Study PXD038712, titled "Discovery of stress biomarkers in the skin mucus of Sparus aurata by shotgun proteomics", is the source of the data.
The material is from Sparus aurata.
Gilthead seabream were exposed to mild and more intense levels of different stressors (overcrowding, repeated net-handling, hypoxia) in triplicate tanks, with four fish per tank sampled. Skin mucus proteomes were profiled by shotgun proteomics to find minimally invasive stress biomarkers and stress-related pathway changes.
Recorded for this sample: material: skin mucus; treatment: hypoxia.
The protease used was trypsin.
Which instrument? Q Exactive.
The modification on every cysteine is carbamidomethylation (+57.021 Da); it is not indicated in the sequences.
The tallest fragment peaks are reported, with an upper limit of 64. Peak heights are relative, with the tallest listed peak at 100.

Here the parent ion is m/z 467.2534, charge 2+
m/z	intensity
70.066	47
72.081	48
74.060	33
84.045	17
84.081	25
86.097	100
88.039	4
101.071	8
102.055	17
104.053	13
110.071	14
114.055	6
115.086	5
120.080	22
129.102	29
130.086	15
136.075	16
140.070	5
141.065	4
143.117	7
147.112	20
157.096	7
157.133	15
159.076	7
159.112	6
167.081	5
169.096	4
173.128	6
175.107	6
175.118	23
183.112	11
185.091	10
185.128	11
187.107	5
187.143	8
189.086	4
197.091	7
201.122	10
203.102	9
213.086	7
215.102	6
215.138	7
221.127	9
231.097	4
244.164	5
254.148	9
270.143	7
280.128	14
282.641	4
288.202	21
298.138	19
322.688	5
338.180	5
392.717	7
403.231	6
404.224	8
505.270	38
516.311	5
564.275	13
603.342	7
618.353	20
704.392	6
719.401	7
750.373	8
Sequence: (ac)-ATTITTQR
Conf.: 99%
Lower-ranked matches: none found
Calculated mass: 932.4927 Da | Mass error: -0.5 ppm | Matched intensity: 34% | Backbone bonds with an ion: 6 of 7 | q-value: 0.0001 | Species: Sparus aurata | Precursor neutral mass: 932.492 Da | Residues whose order the peaks leave open: T6-Q7
Peaks accounted for: 74.060 = Imm-T, 84.045 = Imm-Q-17, 86.097 = Imm-L/I, 101.071 = Imm-Q, 114.055 = b1, 175.118 = y1, 187.107 = a2, 197.091 = b2-18, 215.102 = b2, 298.138 = b3-18, 404.224 = y3, 505.270 = y4, 618.353 = y5, 719.401 = y6